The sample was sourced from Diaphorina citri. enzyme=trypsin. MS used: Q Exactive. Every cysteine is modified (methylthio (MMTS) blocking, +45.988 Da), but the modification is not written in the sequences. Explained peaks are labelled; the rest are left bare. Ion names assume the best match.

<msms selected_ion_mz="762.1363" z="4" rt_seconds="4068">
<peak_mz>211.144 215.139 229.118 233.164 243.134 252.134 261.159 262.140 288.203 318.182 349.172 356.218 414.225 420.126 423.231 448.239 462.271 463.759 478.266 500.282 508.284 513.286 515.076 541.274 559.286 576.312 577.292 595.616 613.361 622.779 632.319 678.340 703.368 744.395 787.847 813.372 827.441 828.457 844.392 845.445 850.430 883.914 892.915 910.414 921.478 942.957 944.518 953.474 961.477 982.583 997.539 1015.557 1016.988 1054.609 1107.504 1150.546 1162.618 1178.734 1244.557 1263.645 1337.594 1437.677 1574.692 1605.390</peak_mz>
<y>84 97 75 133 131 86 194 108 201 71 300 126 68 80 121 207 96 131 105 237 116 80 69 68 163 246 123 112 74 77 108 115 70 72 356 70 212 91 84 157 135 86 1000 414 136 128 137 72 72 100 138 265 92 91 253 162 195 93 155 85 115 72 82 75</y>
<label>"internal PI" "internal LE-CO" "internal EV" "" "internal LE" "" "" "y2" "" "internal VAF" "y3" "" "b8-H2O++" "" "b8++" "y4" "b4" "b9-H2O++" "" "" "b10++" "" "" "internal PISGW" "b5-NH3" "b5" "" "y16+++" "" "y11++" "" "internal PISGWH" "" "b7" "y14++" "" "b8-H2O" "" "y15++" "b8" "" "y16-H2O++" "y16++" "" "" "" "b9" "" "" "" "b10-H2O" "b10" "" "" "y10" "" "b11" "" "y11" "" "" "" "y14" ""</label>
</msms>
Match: KIGYNPATVAFVPISGWHGDNMLEVSDK 99%
Molecular formula: C138H209N35O41S
Monoisotopic mass: 3044.5066 Da
Precursor mass error: +3.1 ppm
Cleavages seen: 15 of 27
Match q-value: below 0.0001
Source protein: Elongation factor 1-alpha (LOC103514985, A0A1S3DCE5)
Protein positions: 180-207
Precursor neutral mass: 3044.516 Da